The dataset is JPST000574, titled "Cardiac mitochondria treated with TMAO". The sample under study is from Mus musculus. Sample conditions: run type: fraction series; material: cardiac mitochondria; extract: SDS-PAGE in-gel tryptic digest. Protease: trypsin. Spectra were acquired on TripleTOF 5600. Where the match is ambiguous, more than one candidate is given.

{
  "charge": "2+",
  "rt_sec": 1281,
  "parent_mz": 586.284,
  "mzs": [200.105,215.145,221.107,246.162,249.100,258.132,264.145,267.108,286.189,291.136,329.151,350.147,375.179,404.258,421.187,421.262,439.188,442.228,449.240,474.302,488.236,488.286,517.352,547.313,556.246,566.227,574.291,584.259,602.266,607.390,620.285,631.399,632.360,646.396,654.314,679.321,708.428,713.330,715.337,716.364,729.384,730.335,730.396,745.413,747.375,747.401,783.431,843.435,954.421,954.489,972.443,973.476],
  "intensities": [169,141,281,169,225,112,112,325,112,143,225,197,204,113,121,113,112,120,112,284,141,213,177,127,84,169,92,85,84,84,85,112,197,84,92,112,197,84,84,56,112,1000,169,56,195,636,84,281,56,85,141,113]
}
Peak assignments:
y2+ +AR 246.162
y6+ 730.335
y7+ +L 843.435
b2+ +AQ 200.105
b3+ +E 329.151
b4+ +L 442.228
y6-NH3+ 713.330
Top candidate: AQELPEEEAR
How sure: 90%
Modifications: none | Theoretical neutral mass: 1170.5517 Da | Share of listed intensity explained: 24% | Cleavages seen: 4 of 9 | Neutral mass: 1170.553 Da